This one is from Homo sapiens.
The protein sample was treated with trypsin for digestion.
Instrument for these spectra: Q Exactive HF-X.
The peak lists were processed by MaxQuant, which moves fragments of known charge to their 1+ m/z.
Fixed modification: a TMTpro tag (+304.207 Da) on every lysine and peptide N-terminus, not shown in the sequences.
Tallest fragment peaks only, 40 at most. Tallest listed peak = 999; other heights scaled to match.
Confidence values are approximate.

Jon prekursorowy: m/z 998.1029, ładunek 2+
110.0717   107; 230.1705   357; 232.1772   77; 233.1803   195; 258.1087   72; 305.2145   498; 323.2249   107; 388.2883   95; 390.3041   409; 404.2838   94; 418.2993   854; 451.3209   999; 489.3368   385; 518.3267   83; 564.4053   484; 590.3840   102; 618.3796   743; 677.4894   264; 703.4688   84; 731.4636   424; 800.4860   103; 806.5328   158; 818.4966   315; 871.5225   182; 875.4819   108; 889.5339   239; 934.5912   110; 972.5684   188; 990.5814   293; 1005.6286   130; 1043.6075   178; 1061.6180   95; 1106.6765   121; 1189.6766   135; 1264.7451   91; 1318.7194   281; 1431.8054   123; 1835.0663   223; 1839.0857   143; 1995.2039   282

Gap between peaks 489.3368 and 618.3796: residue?
It works out to 129.0428, which fits glutamate (E) (residue mass 129.0426).

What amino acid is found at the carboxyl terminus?
Lysine, K.

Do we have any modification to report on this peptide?
Modifications to report: none.

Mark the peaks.
mz,ion
258.1087,internal QE
305.2145,tag ion
390.3041,a1
418.2993,b1
451.3209,y1
489.3368,b2
564.4053,y2
590.3840,a3
618.3796,b3
677.4894,y3
703.4688,a4
731.4636,b4
800.4860,b5-H2O
806.5328,y4
818.4966,b5
871.5225,b6-H2O
889.5339,b6
934.5912,y5
972.5684,b7-H2O
990.5814,b7
1005.6286,y6
1043.6075,b8-H2O
1061.6180,b8
1106.6765,y7
1189.6766,b9
1264.7451,y9
1318.7194,b10
1431.8054,b11
1995.2039,precursor

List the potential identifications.
1) IAELSATAQEIIK, probability 0.99

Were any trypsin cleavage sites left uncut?
None present.